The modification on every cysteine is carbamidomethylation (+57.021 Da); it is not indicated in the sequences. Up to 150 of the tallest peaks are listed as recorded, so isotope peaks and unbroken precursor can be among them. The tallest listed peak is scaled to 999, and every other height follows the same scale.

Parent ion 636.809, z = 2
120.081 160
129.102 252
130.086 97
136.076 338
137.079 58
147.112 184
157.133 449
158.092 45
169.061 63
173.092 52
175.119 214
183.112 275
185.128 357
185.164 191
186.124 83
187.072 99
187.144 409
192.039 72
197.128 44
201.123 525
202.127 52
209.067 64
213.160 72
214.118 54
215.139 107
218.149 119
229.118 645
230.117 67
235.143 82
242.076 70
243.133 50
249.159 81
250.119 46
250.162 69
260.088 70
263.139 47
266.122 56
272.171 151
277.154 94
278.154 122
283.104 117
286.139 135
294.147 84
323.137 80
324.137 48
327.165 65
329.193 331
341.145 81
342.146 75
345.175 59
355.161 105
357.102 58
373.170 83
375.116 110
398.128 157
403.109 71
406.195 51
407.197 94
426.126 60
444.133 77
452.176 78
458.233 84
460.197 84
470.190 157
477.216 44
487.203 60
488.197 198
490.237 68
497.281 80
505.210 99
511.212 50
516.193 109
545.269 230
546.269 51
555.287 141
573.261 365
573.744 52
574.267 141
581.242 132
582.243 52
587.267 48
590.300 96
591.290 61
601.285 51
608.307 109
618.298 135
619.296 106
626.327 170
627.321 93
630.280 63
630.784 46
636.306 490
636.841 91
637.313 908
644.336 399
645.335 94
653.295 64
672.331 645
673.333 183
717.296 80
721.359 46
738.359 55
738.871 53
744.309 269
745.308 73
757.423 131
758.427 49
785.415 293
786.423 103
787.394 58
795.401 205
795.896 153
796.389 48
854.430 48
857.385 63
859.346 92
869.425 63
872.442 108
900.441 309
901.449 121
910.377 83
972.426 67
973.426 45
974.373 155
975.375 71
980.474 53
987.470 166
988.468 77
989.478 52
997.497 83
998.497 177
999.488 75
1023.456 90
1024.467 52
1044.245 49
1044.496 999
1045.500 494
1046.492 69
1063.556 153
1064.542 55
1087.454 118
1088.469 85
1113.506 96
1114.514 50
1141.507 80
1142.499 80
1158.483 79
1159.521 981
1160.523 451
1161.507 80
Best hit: IDGSDIVS[Formyl]EGPR, 90%
Formula: C52H85N15O22
Intensity explained: 39%
Bond coverage: 11 of 11
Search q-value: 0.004
Matched peaks:
y10	1044.496
y11	1159.521
b2	229.118
y6	672.331
a2	201.123
y10 13C	1045.500
y11 13C	1160.523
y5	573.261
y3	329.193
y8	900.441
y7	785.415
y1	175.119
b5	488.197
y6 13C	673.333
y9	987.470
b5-H2O	470.190
y2	272.171
y5 13C	574.267
b3	286.139
y8 13C	901.449
int. DGSD	375.116
b4-H2O	355.161
y7 13C	786.423
y4	458.233
b4	373.170
y11-H2O	1141.507
y9 13C	988.468
int. DGS-H2O	242.076
int. DGS	260.088
a4	345.175
a2 13C	202.127
y9 13C2	989.478
b6	601.285
y1-NH3	158.092

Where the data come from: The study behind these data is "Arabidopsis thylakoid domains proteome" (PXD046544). The sample was prepared from Arabidopsis thaliana. Thylakoids from rosettes solubilised with digitonin, fractions pelleted by differential centrifugation; short SDS-PAGE, in-gel trypsin digestion; C18 nanoLC 60 min gradient, Q Exactive HF data-dependent MS/MS, iRT peptides spiked. Sample conditions: strain: Col-0; genotype: wild type; material: thylakoid stroma lamellae fraction. Protein digestion was performed with trypsin. The fragmentation method was HCD.